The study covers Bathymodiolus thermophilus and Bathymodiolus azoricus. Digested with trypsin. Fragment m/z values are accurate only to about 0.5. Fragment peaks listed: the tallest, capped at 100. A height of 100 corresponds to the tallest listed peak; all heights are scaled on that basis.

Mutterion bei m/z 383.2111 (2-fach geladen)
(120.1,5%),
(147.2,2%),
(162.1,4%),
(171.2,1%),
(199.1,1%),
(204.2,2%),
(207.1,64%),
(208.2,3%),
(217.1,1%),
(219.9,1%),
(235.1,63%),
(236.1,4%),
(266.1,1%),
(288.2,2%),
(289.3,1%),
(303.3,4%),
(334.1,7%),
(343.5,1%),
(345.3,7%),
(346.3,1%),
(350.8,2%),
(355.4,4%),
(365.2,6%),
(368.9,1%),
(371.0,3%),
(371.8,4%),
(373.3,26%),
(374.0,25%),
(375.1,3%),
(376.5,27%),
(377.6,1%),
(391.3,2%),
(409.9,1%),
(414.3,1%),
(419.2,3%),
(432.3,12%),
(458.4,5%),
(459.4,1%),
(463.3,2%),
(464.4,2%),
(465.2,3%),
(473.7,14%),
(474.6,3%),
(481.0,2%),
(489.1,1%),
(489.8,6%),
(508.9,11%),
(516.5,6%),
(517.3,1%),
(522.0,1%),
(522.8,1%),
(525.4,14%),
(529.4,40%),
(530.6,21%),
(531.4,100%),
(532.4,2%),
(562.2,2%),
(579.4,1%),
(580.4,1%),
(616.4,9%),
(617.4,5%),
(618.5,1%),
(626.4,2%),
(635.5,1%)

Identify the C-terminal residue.
Lysine, K.

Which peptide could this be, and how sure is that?
SFVEVGK [probable]

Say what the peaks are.
mz,ion
204.2,y2
303.3,y3
432.3,y4
531.4,y5
235.1,b2
463.3,b4
207.1,a2
120.1,immonium F
532.4,y5 M+1

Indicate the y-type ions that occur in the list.
y2, y3, y4 and y5.